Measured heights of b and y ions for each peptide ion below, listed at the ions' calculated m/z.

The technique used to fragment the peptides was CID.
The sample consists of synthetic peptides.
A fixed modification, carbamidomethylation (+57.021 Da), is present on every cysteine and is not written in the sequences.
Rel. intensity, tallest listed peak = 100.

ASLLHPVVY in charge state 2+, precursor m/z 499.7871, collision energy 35
159.076 → 1 (b(2))
182.081 → 38 (y(1))
272.160 → 2 (b(3))
281.150 → 15 (y(2))
385.245 → 2 (b(4))
409.250 → 25 (b(8)++)
420.753 → 3 (y(7)++)
477.271 → 18 (y(4))
522.303 → 15 (b(5))
614.330 → 7 (y(5))
718.425 → 24 (b(7))
727.414 → 8 (y(6))
817.493 → 100 (b(8))
840.498 → 9 (y(7))

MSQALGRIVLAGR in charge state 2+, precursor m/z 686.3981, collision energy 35
219.080 → 2 (b(2))
232.140 → 6 (y(2))
303.178 → 20 (y(3))
314.711 → 4 (y(6)++)
347.138 → 16 (b(3))
372.695 → 6 (b(7)++)
416.262 → 32 (y(4))
418.175 → 30 (b(4))
421.272 → 12 (y(8)++)
429.237 → 8 (b(8)++)
477.814 → 22 (y(9)++)
478.771 → 4 (b(9)++)
513.333 → 24 (y(10)++)
515.330 → 50 (y(5))
531.260 → 10 (b(5))
577.362 → 22 (y(11)++)
588.281 → 6 (b(6))
599.342 → 6 (b(12)++)
620.878 → 22 (y(12)++)
628.414 → 96 (y(6))
744.382 → 48 (b(7))
784.515 → 6 (y(7))
841.537 → 18 (y(8))
857.466 → 28 (b(8))
954.621 → 4 (y(9))
956.535 → 80 (b(9))
1025.658 → 4 (y(10))
1069.619 → 66 (b(10))
1140.656 → 46 (b(11))
1197.677 → 100 (b(12))

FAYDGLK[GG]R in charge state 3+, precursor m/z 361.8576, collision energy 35
175.119 → 4 (y(1))
209.132 → 2 (y(2)++)
219.113 → 22 (b(2))
265.674 → 5 (y(3)++)
294.185 → 17 (y(4)++)
351.698 → 8 (y(5)++)
382.176 → 2 (b(3))
417.257 → 10 (y(2))
433.230 → 100 (y(6)++)
455.227 → 1 (b(7)++)
468.749 → 20 (y(7)++)
497.203 → 6 (b(4))
530.341 → 1 (y(3))
554.225 → 4 (b(5))
587.362 → 1 (y(4))
702.389 → 6 (y(5))

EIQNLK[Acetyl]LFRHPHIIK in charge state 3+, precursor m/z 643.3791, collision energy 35
243.134 → 10 (b(2))
255.674 → 4 (y(4)++)
260.197 → 6 (y(2))
304.200 → 3 (y(5)++)
371.193 → 5 (b(3))
372.729 → 3 (y(6)++)
373.281 → 3 (y(3))
384.716 → 6 (b(6)++)
441.258 → 3 (b(7)++)
450.780 → 9 (y(7)++)
485.235 → 3 (b(4))
510.340 → 7 (y(4))
514.792 → 12 (b(8)++)
524.314 → 16 (y(8)++)
580.856 → 26 (y(9)++)
592.843 → 9 (b(9)++)
598.320 → 15 (b(5))
607.393 → 34 (y(5))
661.372 → 5 (b(10)++)
665.909 → 60 (y(10)++)
709.899 → 7 (b(11)++)
722.451 → 31 (y(11)++)
744.452 → 16 (y(6))
768.425 → 5 (b(6))
778.428 → 3 (b(12)++)
779.472 → 88 (y(12)++)
834.970 → 28 (b(13)++)
843.502 → 100 (y(13)++)
881.509 → 3 (b(7))
891.512 → 44 (b(14)++)
900.044 → 5 (y(14)++)
900.553 → 5 (y(7))
1028.578 → 22 (b(8))
1184.679 → 1 (b(9))

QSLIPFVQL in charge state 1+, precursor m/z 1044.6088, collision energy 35
359.229 → 2 (y(3))
442.266 → 2 (b(4))
603.350 → 100 (y(5))
686.387 → 3 (b(6))
716.434 → 6 (y(6))
785.456 → 18 (b(7))
829.518 → 2 (y(7))
913.514 → 12 (b(8))

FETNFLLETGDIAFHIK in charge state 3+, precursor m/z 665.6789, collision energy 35
277.118 → 8 (b(2))
364.726 → 1 (y(6)++)
378.166 → 1 (b(3))
397.256 → 1 (y(3))
501.274 → 3 (y(9)++)
544.324 → 4 (y(4))
565.796 → 2 (y(10)++)
615.361 → 5 (y(5))
622.338 → 6 (y(11)++)
639.277 → 2 (b(5))
678.880 → 5 (y(12)++)
728.445 → 1 (y(6))
752.361 → 7 (b(6))
809.435 → 8 (y(14)++)
843.472 → 2 (y(7))
859.959 → 100 (y(15)++)
865.445 → 1 (b(7))
868.420 → 1 (b(15)++)
900.494 → 3 (y(8))
924.481 → 9 (y(16)++)
1001.541 → 3 (y(9))
1130.584 → 1 (y(10))